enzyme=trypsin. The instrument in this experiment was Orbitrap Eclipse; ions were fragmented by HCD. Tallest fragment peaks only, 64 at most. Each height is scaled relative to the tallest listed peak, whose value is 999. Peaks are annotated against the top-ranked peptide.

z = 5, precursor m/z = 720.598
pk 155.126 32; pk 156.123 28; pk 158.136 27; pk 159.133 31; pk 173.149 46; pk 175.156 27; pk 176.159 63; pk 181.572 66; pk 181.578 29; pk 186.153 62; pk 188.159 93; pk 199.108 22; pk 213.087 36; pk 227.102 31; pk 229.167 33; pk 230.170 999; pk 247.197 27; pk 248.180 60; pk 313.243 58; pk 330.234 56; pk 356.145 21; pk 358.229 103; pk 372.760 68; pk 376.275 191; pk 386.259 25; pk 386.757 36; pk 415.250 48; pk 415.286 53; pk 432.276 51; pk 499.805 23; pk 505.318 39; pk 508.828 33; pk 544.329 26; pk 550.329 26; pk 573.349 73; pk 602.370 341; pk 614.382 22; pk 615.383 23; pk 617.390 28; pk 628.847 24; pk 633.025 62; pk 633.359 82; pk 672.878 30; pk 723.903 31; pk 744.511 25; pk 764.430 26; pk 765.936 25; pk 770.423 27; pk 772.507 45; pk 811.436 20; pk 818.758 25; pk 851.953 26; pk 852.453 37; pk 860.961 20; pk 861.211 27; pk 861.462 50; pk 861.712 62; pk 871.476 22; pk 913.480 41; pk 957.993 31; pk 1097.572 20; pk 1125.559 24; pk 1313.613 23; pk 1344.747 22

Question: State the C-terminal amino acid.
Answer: K, that is, lysine.

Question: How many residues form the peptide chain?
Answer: Length: 22 residues.

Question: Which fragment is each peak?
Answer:
mz,ion
230.170,cleaved tag
330.234,a1
356.145,int. PEE
358.229,b1
376.275,y1
386.757,b3++
415.250,b2
499.805,b5++
505.318,y2
508.828,y5++
544.329,int. EGK[TMT6plex]
573.349,y6++
602.370,y3
628.847,b7++
633.025,b11+++
633.359,b11+++ iso1
744.511,a3
772.507,b3
818.758,b16+++
851.953,y11++
852.453,y11++ iso1
913.480,int. PEEEAK[TMT6plex]
957.993,y13++
1097.572,b14-NH3++

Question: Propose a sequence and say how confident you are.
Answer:
- [TMT6plex]-QGK[TMT6plex]PEEEAK[TMT6plex]PDEQGQDEGK[TMT6plex]PEK[TMT6plex], probability 99%